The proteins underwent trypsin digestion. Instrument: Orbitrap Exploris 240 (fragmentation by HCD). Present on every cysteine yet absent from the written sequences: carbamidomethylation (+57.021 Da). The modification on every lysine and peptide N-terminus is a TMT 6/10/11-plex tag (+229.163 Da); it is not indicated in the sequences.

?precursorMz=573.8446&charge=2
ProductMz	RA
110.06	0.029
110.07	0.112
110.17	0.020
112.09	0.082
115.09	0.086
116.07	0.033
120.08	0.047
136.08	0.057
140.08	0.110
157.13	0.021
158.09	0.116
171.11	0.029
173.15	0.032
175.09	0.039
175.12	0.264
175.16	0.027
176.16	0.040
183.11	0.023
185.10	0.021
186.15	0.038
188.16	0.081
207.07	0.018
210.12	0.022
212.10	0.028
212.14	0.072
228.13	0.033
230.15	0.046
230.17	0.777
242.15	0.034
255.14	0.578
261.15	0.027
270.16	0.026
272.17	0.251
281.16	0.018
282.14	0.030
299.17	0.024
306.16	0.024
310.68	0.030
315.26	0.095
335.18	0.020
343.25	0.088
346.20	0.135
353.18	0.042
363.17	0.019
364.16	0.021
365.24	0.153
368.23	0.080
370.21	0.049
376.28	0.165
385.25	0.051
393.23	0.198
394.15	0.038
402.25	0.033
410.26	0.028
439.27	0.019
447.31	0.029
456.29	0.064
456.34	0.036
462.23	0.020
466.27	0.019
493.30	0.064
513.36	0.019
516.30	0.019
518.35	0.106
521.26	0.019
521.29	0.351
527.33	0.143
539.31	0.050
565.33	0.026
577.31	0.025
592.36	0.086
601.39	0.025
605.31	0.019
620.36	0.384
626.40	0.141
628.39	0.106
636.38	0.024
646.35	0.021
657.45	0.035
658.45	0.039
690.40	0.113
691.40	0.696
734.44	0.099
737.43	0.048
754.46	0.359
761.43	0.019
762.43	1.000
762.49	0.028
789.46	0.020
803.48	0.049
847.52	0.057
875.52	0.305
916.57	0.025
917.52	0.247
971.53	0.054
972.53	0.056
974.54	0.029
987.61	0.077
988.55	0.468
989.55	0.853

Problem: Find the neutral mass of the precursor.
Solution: That works out to 1145.675 Da: (m/z − 1.00728) × 2.

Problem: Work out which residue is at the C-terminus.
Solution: Residue: arginine (R).

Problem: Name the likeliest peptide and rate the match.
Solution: YQVAALPR 0.99

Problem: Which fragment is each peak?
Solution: imm(R-NH3) = 112.09, imm(Y) = 136.08, y1-NH3 = 158.09, int(VA) = 171.11, y1 = 175.12, int(QV) = 228.13, whole tag = 230.17, int(VAA) = 242.15, y2-NH3 = 255.14, y2 = 272.17, int(QVA) = 299.17, a1 = 365.24, y3-NH3 = 368.23, int(QVAA) = 370.21, y3 = 385.25, b1 = 393.23, y4-NH3 = 439.27, y4 = 456.29, a2 = 493.30, b2 = 521.29, y5 = 527.33, precursor-NH3 2+ = 565.33, a3 = 592.36, b3 = 620.36, y6 = 626.40, b4 = 691.40, a5 = 734.44, y7-NH3 = 737.43, y7 = 754.46, b5 = 762.43, a6 = 847.52, b6 = 875.52

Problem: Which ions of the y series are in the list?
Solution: y1, y2, y3, y4, y5, y6 and y7.

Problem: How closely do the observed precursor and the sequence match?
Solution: The error is -1.2 ppm relative to the theoretical m/z of 573.8453.